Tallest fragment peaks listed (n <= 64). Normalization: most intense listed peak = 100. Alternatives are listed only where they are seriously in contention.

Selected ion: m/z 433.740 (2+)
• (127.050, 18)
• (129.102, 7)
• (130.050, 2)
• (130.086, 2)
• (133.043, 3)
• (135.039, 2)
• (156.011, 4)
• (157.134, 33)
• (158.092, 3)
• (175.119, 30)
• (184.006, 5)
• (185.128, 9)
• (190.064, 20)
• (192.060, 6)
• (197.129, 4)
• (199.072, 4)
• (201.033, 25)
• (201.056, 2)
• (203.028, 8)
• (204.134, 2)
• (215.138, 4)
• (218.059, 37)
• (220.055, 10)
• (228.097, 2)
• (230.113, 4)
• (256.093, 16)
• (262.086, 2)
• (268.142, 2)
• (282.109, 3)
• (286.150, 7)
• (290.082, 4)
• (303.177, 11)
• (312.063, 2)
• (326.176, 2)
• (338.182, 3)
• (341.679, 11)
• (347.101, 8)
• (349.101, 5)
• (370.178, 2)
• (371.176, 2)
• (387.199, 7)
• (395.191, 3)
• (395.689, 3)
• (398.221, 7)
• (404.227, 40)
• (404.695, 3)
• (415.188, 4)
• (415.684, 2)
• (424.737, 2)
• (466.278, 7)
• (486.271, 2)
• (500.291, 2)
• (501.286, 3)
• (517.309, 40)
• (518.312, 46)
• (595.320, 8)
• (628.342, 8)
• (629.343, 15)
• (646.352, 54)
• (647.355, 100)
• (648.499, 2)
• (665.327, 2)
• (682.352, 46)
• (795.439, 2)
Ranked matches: {"ALSEKYR": 0.99}
Modified residues: none
Explained intensity: 22%
Peak identities: {"682.35": "y(5)", "157.13": "a(2)", "175.12": "y(1)", "341.68": "y(5)++", "185.13": "b(2)", "595.32": "y(4)", "398.22": "y(6)++", "466.28": "y(3)", "338.18": "y(2)", "158.09": "y(1)-NH3", "665.33": "y(5)-NH3", "795.44": "y(6)", "424.74": "prec-H2O++"}
Probably mixed in: GC(+57.02)EITQR [z=2] - b(2) 218.06, y(2) 303.18, b(3) 347.10, y(3) 404.23, y(4) 517.31, y(5) 646.35

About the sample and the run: Sample from Dicentrarchus labrax. Experimental condition: material: blood serum. enzyme=trypsin. Instrument: Orbitrap Exploris 480.